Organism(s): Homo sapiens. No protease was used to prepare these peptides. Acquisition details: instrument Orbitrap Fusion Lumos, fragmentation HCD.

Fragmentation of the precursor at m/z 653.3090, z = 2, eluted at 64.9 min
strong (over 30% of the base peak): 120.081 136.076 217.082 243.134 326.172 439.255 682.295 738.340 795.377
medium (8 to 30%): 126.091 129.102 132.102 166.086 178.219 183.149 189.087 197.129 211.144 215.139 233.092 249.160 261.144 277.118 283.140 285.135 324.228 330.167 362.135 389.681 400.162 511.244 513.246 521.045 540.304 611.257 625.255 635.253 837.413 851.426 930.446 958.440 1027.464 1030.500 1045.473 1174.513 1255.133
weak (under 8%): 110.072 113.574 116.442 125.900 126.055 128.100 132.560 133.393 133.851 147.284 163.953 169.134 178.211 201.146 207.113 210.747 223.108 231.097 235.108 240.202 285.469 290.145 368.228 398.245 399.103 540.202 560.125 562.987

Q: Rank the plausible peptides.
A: FHDPNAIYSEL (99%)

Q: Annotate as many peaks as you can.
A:
110.072,imm(H)
120.081,imm(F)
132.102,y1
136.076,imm(Y)
189.087,int. SE-28
217.082,int. SE
243.134,y2-18
261.144,y2
283.140,int. PNA
285.135,b2
330.167,y3-18
389.681,b7-17^2+
400.162,b3
511.244,y4
611.257,b5
682.295,b6
795.377,b7
930.446,a8
958.440,b8
1027.464,b9-18
1045.473,b9
1174.513,b10

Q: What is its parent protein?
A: DmX-like protein 2 (DMXL2, Q8TDJ6), residues 715 to 725.

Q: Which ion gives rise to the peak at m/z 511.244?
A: Ion y4 is the peak at m/z 511.244: the last 4 residues (YSEL), charge 1+.

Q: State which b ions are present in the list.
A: b2, b3, b5, b6, b7, b8, b9 and b10.